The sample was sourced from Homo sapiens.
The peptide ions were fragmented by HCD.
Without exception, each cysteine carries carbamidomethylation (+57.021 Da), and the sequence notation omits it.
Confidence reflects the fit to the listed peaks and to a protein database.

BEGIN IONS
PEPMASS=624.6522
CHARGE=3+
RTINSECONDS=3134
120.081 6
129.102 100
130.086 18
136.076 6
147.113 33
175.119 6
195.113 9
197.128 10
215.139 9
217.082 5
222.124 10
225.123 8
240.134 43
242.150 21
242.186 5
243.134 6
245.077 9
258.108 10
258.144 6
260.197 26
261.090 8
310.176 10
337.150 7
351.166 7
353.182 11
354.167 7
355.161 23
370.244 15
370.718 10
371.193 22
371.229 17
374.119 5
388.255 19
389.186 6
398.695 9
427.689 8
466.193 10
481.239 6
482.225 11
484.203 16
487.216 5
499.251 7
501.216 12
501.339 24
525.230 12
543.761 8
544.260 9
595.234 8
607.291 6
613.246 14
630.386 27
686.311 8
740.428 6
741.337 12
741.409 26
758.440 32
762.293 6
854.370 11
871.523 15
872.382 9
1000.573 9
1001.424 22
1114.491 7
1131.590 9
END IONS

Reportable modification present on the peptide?
Yes. To report: cyclisation to pyroglutamate on the N-terminus.

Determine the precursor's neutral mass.
That works out to 1870.935 Da: (m/z − 1.00728) × 3.

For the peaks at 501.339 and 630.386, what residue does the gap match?
With a residue mass of 129.043, glutamate (E) matches the gap of 129.047.

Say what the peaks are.
| m/z | ion |
|---|---|
| 147.113 | y1 +K |
| 260.197 | y2 +L |
| 388.255 | y3 +Q |
| 501.339 | y4 +I |
| 630.386 | y5 +E |
| 758.440 | y6 +Q |
| 871.523 | y7 +I |
| 1000.573 | y8 +E |
| 240.134 | b2 +(-17.03)-QK |
| 355.161 | b3 +D |
| 484.203 | b4 +E |
| 613.246 | b5 +E |
| 741.337 | b6 +K |
| 872.382 | b7 +M |
| 1001.424 | b8 +E |
| 501.216 | b8++ |
| 686.311 | b11++ +IQE |
| 129.102 | y1-H2O |
| 130.086 | y1-NH3 |
| 242.186 | y2-H2O |
| 370.244 | y3-H2O |
| 371.229 | y3-NH3 |
| 740.428 | y6-H2O |
| 741.409 | y6-NH3 |
| 370.718 | y6-H2O++ |
| 222.124 | b2-H2O |
| 337.150 | b3-H2O |
| 466.193 | b4-H2O |
| 595.234 | b5-H2O |
| 854.370 | b7-H2O |
| 427.689 | b7-H2O++ |
| 215.139 | internal EI-CO |
| 217.082 | internal DE-CO |
| 225.123 | internal EI-H2O |
| 242.150 | internal IQ |
| 243.134 | internal EI |
| 245.077 | internal DE |
| 258.108 | internal QE |
| 258.144 | internal EK |
| 261.090 | internal ME |
| 353.182 | internal EIQ-H2O |
| 371.193 | internal EIQ |
| 374.119 | internal DEE |
| 389.186 | internal EKM |
| 499.251 | internal QEIQ |

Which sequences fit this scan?
1) (-17.03)-QKDEEKMEIQEIQLK (99%)

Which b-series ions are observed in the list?
b2, b3, b4, b5, b6, b7, b8 and b11.